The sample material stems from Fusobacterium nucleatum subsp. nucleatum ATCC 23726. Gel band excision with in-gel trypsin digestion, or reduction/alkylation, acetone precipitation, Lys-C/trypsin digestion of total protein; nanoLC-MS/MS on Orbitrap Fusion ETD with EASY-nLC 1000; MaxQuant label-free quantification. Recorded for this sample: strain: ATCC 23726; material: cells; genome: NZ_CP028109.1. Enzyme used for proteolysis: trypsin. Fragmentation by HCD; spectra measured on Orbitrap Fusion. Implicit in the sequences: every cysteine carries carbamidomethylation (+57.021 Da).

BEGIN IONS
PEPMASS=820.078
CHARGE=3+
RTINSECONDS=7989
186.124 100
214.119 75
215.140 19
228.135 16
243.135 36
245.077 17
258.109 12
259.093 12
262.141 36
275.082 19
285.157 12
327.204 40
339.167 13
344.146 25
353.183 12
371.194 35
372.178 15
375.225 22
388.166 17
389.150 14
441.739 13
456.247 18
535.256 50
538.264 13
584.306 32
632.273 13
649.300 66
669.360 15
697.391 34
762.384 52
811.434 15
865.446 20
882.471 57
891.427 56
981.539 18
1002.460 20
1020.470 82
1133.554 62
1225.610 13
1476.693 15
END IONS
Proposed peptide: NVIEQINAVEDVLEELNCLDK isolated at M+1
How sure: high
PTMs: only the fixed ones
Elemental formula: C104H173N27O39S
Monoisotopic mass: 2456.2105 Da
Precursor neutral mass: 2457.212 Da (M+1 peak)
Order taken from the database: N1-V2, E10-D11, D20-K21
Annotation: 186.124: a2; 1020.470: y8; 214.119: b2; 649.300: y5; 1133.554: y9; 882.471: b8; 891.427: y7; 762.384: y6; 535.256: y4; 327.204: b3; 243.135: internal-IE; 262.141: y2; 371.194: internal-IEQ; 697.391: b6; 584.306: b5; 344.146: internal-VED; 375.225: y3; 1002.460: y8-H2O; 865.446: b8-NH3; 215.140: internal-IE-CO; 275.082: internal-NC; 456.247: b4; 981.539: b9; 245.077: internal-ED; 388.166: internal-LNC; 228.135: internal-IN; 811.434: b7; 1476.693: y12; 372.178: internal-LEE; 389.150: internal-CLD; 632.273: y5-NH3; 1225.610: b11; 258.109: internal-EQ; 353.183: internal-IEQ-H2O; 285.157: internal-NAV; 259.093: internal-EE